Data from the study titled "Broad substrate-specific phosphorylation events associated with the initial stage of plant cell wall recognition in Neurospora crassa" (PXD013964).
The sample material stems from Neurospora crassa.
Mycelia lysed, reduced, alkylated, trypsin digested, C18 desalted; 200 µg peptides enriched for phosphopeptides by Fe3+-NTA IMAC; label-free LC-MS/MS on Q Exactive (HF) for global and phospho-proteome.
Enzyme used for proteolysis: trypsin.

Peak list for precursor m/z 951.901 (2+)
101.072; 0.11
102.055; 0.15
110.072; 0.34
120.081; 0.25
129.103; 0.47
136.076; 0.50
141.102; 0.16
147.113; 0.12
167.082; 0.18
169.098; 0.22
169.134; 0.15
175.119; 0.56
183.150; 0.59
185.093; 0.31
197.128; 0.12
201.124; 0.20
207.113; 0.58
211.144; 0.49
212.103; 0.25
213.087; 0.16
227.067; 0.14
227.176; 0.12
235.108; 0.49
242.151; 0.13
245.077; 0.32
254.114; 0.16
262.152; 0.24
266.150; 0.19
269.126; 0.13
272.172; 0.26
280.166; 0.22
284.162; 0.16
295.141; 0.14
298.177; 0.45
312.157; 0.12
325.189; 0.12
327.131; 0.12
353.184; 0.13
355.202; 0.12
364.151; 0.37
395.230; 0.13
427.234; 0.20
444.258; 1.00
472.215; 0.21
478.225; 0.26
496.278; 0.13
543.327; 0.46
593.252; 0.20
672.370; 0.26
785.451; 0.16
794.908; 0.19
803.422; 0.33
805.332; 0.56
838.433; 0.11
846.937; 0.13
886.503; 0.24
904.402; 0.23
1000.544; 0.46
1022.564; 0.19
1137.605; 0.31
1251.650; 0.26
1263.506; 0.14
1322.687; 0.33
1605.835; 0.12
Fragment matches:
- 175.12: y1 +R
- 262.15: y2 +S
- 478.23: y4 +SE
- 593.25: y5 +D
- 805.33: y7 +PD
- 904.40: y8 +V
- 1263.51: y11 +DED
- 235.11: b2 +SF
- 364.15: b3 +E
- 207.11: a2
- 312.16: internal DVP
- 102.06: imm(E)
- 120.08: imm(F)
- 136.08: imm(Y)
Peptide: SFEYLDEDVPDDSESR, high
Elemental formula: C80H115N19O35
Calculated mass: 1901.7803 Da
Matched intensity: 28%
Backbone bonds with an ion: 9 of 15
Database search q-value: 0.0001
Stretches of unproven order: S1-F2, Y4-L5, D6-D8, P10-D11, S13-E14